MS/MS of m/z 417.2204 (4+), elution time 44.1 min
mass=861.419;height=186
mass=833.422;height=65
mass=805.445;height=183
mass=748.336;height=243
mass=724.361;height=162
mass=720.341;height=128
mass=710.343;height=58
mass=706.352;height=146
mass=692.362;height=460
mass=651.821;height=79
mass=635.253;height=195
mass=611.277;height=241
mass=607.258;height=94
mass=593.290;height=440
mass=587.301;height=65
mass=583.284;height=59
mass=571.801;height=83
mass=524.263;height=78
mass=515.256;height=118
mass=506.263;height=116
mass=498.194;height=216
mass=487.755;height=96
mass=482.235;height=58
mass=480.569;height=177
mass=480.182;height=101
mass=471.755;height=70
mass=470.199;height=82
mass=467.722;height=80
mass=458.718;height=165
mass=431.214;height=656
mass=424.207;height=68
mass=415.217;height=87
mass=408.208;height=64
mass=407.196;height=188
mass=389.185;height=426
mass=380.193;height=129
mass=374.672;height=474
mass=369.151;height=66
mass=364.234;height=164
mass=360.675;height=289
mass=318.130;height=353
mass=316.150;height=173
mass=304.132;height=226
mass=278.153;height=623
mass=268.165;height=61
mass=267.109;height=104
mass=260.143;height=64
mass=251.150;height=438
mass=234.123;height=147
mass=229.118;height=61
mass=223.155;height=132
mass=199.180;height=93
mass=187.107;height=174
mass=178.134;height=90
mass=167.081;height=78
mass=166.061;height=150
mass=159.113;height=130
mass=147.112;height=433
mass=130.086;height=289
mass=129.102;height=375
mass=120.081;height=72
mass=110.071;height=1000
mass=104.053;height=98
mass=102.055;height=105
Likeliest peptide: LLHESSGHIVSVEMK, probability 99%
PTMs: none; Chemical formula: C72H120N20O23S; Theoretical neutral mass: 1664.8556 Da; Precursor error: -1.9 ppm; Cleavages seen: 11 of 14; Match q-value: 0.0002; Residues the ladder does not order: S5-G7
Fragment annotation:
| m/z | ion |
|---|---|
| 102.055 | Imm-E |
| 104.053 | Imm-M |
| 110.071 | Imm-H |
| 129.102 | y1-18 |
| 130.086 | y1-17 |
| 147.112 | y1 |
| 159.113 | int. VS-28 |
| 187.107 | int. VS |
| 199.180 | a2 |
| 223.155 | int. LH-28 |
| 229.118 | int. VE |
| 251.150 | int. LH |
| 260.143 | y2-18 |
| 267.109 | int. HE |
| 278.153 | y2 |
| 316.150 | int. SVE |
| 364.234 | b3 |
| 369.151 | int. SSGH |
| 380.193 | int. LHE |
| 389.185 | y3-18 |
| 407.196 | y3 |
| 415.217 | int. VSVE |
| 431.214 | b8^2+ |
| 471.755 | y8^2+ |
| 480.569 | y13^3+ |
| 487.755 | b9^2+ |
| 506.263 | y4 |
| 571.801 | b11-18^2+ |
| 587.301 | y11^2+ |
| 593.290 | y5 |
| 651.821 | y12^2+ |
| 692.362 | y6 |
| 706.352 | b7-18 |
| 720.341 | y13^2+ |
| 724.361 | b7 |
| 805.445 | y7 |
| 833.422 | a8 |
| 861.419 | b8 |

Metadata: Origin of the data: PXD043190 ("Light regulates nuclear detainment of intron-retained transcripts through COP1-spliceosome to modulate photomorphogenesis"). The sample under study is from Arabidopsis thaliana. The sample: genotype: DCS3 overexpression (HA tag); treatment: immunoprecipitation bait DCS3 (HA tag). The sample was digested using trypsin. Note that the data were acquired on Orbitrap Fusion with HCD fragmentation.